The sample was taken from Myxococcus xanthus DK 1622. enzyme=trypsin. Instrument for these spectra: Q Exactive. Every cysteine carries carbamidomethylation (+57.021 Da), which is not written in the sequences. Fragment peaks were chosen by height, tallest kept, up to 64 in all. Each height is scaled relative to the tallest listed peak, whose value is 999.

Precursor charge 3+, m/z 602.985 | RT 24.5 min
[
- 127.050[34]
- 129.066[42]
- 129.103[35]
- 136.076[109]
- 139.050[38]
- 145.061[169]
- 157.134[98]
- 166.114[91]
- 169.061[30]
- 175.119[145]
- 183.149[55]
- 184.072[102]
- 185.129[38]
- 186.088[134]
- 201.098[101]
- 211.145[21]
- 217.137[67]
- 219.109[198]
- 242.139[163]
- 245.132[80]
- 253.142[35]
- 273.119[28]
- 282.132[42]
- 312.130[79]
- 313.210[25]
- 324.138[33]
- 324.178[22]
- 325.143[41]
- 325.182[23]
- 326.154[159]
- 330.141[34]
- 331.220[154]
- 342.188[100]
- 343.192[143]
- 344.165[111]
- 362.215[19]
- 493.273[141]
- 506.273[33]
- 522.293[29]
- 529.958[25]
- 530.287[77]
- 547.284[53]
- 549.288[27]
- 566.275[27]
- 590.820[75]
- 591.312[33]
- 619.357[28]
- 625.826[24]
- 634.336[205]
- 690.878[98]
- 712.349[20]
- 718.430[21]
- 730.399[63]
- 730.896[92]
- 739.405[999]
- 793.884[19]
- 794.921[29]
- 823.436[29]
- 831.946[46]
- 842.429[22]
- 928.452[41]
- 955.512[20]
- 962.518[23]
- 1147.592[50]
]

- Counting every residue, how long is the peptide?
  The peptide has 16 residues.

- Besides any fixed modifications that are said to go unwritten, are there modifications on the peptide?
  Nope.

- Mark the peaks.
  175.12	y1 +R
331.22	y2 +R
166.11	y2^2+
522.29	y8^2+
590.82	y9^2+ +H
634.34	y10^2+ +S
690.88	y11^2+ +L
739.41	y12^2+ +P
831.95	y14^2+ +GQ
145.06	b2 +GS
330.14	b4 +GQ
313.21	y2-18
842.43	y6-17
955.51	y7-17
625.83	y10-17^2+
730.40	y12-18^2+
730.90	y12-17^2+
794.92	y13-17^2+
823.44	y14-17^2+
127.05	b2-18
184.07	b3-18
312.13	b4-18
157.13	int AI-28
183.15	int PL-28
185.13	int AI
186.09	int GQ
211.15	int PL
273.12	int SGQ
506.27	int PLSHA
619.36	int PLSHAI

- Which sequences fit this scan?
  GSGQPLSHAIVWQDRR
Est. probability: 99%

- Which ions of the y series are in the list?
  y1, y2, y8, y9, y10, y11, y12 and y14.

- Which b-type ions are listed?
  b2 and b4.